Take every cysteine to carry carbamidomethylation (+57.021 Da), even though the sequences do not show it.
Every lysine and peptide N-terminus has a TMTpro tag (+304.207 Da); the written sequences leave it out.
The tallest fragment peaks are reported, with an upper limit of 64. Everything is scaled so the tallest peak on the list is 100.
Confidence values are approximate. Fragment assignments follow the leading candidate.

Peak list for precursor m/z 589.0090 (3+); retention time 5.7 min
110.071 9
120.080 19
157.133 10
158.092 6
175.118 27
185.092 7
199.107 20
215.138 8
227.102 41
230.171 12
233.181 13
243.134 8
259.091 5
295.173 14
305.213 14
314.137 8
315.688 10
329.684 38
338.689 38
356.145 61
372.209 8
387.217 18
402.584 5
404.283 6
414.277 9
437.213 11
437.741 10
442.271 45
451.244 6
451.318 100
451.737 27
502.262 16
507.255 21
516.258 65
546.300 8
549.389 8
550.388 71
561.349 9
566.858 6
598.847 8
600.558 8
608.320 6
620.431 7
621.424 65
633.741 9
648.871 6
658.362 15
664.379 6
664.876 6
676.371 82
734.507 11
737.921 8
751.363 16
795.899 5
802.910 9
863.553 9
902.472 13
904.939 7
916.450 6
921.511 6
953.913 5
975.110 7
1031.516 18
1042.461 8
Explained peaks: 110.071 is immonium H, 120.080 is immonium F, 185.092 is SP internal, 199.107 is PE-CO internal, 215.138 is EI-CO internal, 227.102 is PE internal, 243.134 is EI internal, 259.091 is EE internal, 295.173 is b2^2, 305.213 is cleaved tag, 329.684 is b3-H2O^2, 338.689 is b3^2, 356.145 is PEE internal, 387.217 is b4^2, 414.277 is a1, 442.271 is b1, 451.318 is y1, 451.737 is b5^2, 507.255 is b6-H2O^2, 516.258 is b6^2, 550.388 is y2, 561.349 is a2, 608.320 is b8^2, 621.424 is y3, 658.362 is b3-H2O, 676.371 is b3, 734.507 is y4, 863.553 is y5, 902.472 is b5, 1031.516 is b6
Best candidate: HFSPEEIAVK
Assignment confidence: very high, 99%
Modifications: only the fixed ones
Calculated mass: 1764.0067 Da
Precursor error: -0.9 ppm
Explained intensity: 74%
Cleavages seen: 9 of 9
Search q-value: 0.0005
Measured neutral mass: 1764.005 Da
Order taken from the database: none

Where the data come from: The analysed material came from Homo sapiens. The sample: run type: fraction series; material: spinal cord tissue; extract: high-pH reversed-phase peptide fraction; fraction: 87. The proteins had been digested by trypsin. MS/MS on Orbitrap Astral, fragmentation by HCD.